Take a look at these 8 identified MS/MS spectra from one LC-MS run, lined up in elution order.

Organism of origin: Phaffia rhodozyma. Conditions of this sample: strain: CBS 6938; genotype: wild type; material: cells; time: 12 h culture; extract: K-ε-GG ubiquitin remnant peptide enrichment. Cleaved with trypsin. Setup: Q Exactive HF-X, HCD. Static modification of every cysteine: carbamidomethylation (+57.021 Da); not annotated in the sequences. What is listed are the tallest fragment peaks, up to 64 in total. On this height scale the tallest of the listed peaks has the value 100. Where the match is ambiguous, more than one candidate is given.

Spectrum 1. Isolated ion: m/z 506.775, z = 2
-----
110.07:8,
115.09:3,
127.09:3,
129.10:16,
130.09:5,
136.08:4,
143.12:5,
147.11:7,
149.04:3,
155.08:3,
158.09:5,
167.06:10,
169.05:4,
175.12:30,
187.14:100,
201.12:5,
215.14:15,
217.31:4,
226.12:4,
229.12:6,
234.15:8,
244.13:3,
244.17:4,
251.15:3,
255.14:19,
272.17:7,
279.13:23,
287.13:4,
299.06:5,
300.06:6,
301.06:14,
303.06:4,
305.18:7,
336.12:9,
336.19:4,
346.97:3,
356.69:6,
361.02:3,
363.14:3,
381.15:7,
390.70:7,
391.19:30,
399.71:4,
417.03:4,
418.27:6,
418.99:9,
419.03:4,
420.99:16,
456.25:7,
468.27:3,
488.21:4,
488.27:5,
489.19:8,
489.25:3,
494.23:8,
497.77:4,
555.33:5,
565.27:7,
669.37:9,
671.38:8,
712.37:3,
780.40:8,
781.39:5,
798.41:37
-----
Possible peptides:
1. TIENHLASK (0.99)
Modifications: none; Elemental formula: C43H73N13O15; Backbone bonds with an ion: 8 of 8; Order not shown by the fragments: none
Fragment ions: y1 +K = 147.11, y2 +S = 234.15, y3 +A = 305.18, y4 +L = 418.27, y5 +H = 555.33, y6 +N = 669.37, y7 +E = 798.41, y7^2 = 399.71, y8^2 +I = 456.25, b2 +TI = 215.14, y1-H2O = 129.10, y1-NH3 = 130.09, y4-NH3^2 = 201.12, y7-H2O = 780.40, y7-NH3 = 781.39, y7-H2O^2 = 390.70, y7-NH3^2 = 391.19, a2 = 187.14, p-H2O^2 = 497.77, HL internal = 251.15, ENH-H2O internal = 363.14, ENH internal = 381.15, IENH internal = 494.23, imm. H = 110.07

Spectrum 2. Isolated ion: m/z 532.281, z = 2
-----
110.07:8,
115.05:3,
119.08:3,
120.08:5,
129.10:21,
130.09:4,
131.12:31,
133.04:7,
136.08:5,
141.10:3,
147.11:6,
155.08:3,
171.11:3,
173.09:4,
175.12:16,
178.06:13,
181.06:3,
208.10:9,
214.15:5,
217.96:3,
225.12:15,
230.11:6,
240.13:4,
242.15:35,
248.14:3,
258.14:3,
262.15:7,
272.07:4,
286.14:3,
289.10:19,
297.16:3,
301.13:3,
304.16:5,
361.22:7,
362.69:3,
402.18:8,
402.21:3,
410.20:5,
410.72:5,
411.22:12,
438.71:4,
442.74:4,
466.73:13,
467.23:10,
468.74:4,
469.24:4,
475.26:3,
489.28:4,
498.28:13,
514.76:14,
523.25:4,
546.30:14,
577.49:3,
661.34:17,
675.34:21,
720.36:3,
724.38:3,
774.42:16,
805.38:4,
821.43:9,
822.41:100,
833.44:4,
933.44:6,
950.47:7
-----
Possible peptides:
1. LQFEK(gg)ER (0.99)
Modifications: a diglycine remnant of ubiquitin on K5; Elemental formula: C46H74N14O15; Backbone bonds with an ion: 6 of 6; Order not shown by the fragments: none
Fragment ions: y1 +R = 175.12, y2 +E = 304.16, y3 +K(gg) = 546.30, y4 +E = 675.34, y5 +F = 822.41, y6 +Q = 950.47, b2 +LQ = 242.15, y5-NH3 = 805.38, y6-NH3 = 933.44, y6-H2O^2 = 466.73, y6-NH3^2 = 467.23, b2-NH3 = 225.12, a2 = 214.15, a3 = 361.22, imm. F = 120.08
Further peaks fit a co-eluting peptide: CQLYHVSR (2+, m/z 531.76): y2 = 262.15, b2 = 289.10, b3 = 402.18, y4 = 498.28, y5 = 661.34, y6 = 774.42

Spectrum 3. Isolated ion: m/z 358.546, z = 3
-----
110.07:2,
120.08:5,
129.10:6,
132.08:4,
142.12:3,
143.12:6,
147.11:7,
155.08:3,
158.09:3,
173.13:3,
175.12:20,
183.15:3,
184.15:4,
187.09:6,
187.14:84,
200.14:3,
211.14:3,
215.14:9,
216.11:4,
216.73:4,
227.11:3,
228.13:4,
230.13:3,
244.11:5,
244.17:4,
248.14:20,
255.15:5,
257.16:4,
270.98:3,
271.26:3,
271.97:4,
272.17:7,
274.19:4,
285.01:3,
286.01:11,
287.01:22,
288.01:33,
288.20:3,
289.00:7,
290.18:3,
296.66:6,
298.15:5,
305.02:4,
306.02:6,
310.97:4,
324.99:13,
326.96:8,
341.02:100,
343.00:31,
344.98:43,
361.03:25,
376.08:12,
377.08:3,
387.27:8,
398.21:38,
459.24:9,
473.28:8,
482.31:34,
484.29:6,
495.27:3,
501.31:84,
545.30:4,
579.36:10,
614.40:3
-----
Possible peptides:
1. SRPGPPPLPR (0.99)
Modifications: none; Elemental formula: C48H80N16O12; Backbone bonds with an ion: 5 of 9; Order not shown by the fragments: S1-G4, P7-L8
Fragment ions: y1 +R = 175.12, y2 +P = 272.17, y4 +PL = 482.31, y5 +P = 579.36, y5^2 = 290.18, b4 = 398.21, b5 +P = 495.27, b5^2 = 248.14, b6^2 +P = 296.66, y1-NH3 = 158.09, y2-NH3 = 255.15, b2-NH3 = 227.11

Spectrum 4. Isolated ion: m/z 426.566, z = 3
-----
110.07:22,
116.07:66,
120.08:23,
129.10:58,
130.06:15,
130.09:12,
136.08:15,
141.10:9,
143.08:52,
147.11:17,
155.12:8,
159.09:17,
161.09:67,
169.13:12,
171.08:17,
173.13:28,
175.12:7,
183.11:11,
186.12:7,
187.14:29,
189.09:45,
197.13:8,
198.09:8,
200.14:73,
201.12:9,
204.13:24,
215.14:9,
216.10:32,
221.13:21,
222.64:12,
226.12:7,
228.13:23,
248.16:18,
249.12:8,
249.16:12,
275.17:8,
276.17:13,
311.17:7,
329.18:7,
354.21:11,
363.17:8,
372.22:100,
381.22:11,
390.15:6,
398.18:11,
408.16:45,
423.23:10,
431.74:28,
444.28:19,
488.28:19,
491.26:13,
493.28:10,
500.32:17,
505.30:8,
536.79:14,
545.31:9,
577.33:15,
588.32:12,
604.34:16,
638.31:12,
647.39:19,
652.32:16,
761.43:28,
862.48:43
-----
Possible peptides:
1. STNLTNFKPAGK (0.99)
Modifications: none; Elemental formula: C56H92N16O18; Backbone bonds with an ion: 10 of 11; Order not shown by the fragments: S1-T2
Fragment ions: y1 +K = 147.11, y2 +G = 204.13, y3 +A = 275.17, y4 +P = 372.22, y5 +K = 500.32, y6 +F = 647.39, y7 +N = 761.43, y7^2 = 381.22, y8 +T = 862.48, y8^2 = 431.74, y9^2 +L = 488.28, y10^2 +N = 545.31, b2 +ST = 189.09, y1-H2O = 129.10, y1-NH3 = 130.09, y2-H2O = 186.12, y4-H2O = 354.21, y8-NH3^2 = 423.23, y10-NH3^2 = 536.79, b2-H2O = 171.08, a2 = 161.09, PAG internal = 226.12, TNL-H2O internal = 311.17, TNL internal = 329.18, TNF internal = 363.17, TNFK internal = 491.26, imm. F = 120.08

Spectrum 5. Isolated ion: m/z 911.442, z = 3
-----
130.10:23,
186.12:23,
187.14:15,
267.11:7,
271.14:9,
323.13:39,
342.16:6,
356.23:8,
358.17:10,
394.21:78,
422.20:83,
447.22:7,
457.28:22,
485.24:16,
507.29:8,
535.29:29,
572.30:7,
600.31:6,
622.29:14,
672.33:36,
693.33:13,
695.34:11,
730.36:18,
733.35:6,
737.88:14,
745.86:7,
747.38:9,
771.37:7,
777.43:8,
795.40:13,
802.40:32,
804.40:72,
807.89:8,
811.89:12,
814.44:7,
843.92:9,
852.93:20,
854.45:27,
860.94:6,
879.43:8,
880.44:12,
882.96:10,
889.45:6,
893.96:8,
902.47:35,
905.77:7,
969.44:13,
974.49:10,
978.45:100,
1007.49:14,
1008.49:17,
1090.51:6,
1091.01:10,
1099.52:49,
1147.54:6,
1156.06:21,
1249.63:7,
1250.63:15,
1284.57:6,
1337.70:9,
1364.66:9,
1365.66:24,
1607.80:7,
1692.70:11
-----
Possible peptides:
1. (pyro)-QPNVIK(gg)PEDHSESSLSSKPQGNEK (0.90)
Modifications: cyclisation to pyroglutamate on the N-terminus and a diglycine remnant of ubiquitin on K6; Elemental formula: C114H182N34O44; Backbone bonds with an ion: 8 of 23; Order not shown by the fragments: Q1-N3, P7-D9, H10-L15, S16-K18, P19-Q20, G21-K24
Fragment ions: y4 = 447.22, y6 +PQ = 672.33, y9 +SSK = 974.49, y15^2 = 807.89, y18^2 +PED = 978.45, y19^2 +K(gg) = 1099.52, y20^2 +I = 1156.06, b3 +(pyro)-QPN = 323.13, b4 +V = 422.20, b5 +I = 535.29, b6 +K(gg) = 777.43, y18-H2O^2 = 969.44, y19-H2O^2 = 1090.51, y19-NH3^2 = 1091.01, y20-NH3^2 = 1147.54, a4 = 394.21, a5 = 507.29, p-NH3^3 = 905.77

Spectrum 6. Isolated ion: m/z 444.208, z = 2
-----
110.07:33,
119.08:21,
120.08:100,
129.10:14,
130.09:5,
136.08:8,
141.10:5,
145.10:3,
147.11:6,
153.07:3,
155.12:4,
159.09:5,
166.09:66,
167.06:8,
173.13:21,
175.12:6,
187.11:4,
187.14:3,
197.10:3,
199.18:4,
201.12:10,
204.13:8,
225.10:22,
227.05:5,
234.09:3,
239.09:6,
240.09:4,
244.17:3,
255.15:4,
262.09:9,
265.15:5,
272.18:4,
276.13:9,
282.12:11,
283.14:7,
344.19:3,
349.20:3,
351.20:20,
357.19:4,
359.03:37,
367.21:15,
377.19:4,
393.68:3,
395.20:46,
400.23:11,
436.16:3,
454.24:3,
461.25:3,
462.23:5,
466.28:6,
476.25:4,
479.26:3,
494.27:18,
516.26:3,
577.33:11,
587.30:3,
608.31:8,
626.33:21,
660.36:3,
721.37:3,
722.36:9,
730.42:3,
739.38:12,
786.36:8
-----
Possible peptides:
1. TCFQFGK (0.99)
Modifications: only the fixed ones; Elemental formula: C40H58N10O11S; Backbone bonds with an ion: 6 of 6; Order not shown by the fragments: none
Fragment ions: y1 +K = 147.11, y2 +G = 204.13, y3 +F = 351.20, y4 +Q = 479.26, y5 +F = 626.33, y6 +C = 786.36, y6^2 = 393.68, b2 +TC = 262.09, y1-H2O = 129.10, y1-NH3 = 130.09, y2-NH3 = 187.11, y4-H2O = 461.25, y4-NH3 = 462.23, a2 = 234.09, CFQ internal = 436.16, imm. F = 120.08

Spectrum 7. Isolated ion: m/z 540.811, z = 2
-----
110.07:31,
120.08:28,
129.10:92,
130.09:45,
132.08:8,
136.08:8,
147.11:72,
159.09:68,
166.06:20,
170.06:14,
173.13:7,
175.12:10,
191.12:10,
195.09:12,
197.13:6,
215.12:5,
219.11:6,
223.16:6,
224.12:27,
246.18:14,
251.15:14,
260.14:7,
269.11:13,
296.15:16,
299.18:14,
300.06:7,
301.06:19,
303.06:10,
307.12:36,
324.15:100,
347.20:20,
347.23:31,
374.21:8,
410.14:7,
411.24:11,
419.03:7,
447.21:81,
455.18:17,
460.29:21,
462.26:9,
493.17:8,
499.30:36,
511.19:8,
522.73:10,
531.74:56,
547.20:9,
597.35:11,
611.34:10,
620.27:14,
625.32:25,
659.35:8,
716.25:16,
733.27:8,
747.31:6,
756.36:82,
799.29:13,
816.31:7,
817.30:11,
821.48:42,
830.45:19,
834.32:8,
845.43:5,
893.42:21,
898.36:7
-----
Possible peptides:
1. KMPLYLSTK (0.90)
Modifications: none; Elemental formula: C50H85N11O13S; Backbone bonds with an ion: 3 of 8; Order not shown by the fragments: K1-M2, P3-L4, Y5-T8
Fragment ions: y1 +K = 147.11, y5 = 611.34, y7 +PL = 821.48, y7^2 = 411.24, b2 +KM = 260.14, y1-H2O = 129.10, y1-NH3 = 130.09, imm. Y = 136.08
Further peaks fit a co-eluting peptide: WHMYDTVK (2+, m/z 540.25): y2 = 246.18, b2 = 324.15, y3 = 347.23, b3 = 455.18, y4 = 462.26, y5 = 625.32, b5 = 733.27, y6 = 756.36, b6 = 834.32, y7 = 893.42

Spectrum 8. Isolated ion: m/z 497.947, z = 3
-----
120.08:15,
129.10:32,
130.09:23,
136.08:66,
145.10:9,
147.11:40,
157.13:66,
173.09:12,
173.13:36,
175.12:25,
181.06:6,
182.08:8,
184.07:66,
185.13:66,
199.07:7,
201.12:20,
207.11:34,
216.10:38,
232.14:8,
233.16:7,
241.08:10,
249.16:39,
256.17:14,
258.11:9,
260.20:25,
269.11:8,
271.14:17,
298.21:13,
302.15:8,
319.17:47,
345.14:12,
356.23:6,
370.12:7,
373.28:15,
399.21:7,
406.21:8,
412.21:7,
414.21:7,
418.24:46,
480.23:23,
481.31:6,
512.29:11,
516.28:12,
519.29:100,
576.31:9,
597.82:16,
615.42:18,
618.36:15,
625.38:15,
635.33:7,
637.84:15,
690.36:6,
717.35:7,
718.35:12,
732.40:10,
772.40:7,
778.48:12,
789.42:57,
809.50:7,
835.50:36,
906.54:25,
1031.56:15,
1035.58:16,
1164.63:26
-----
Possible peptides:
1. LALYK(gg)GNVTVSGR (0.99)
Modifications: a diglycine remnant of ubiquitin on K5; Elemental formula: C65H110N20O20; Backbone bonds with an ion: 11 of 12; Order not shown by the fragments: L1-A2
Fragment ions: y1 +R = 175.12, y2 +G = 232.14, y3 +S = 319.17, y4 +V = 418.24, y5 +T = 519.29, y6 +V = 618.36, y7 +N = 732.40, y8 +G = 789.42, y9 +K(gg) = 1031.56, y9^2 = 516.28, y10^2 +Y = 597.82, b2 +LA = 185.13, b3 +L = 298.21, y3-NH3 = 302.15, y8-NH3 = 772.40, a2 = 157.13, VT-CO internal = 173.13, VT internal = 201.12, GNV internal = 271.14, YK(gg) internal = 406.21, K(gg)GN internal = 414.21, LYK(gg)G internal = 576.31, imm. Y = 136.08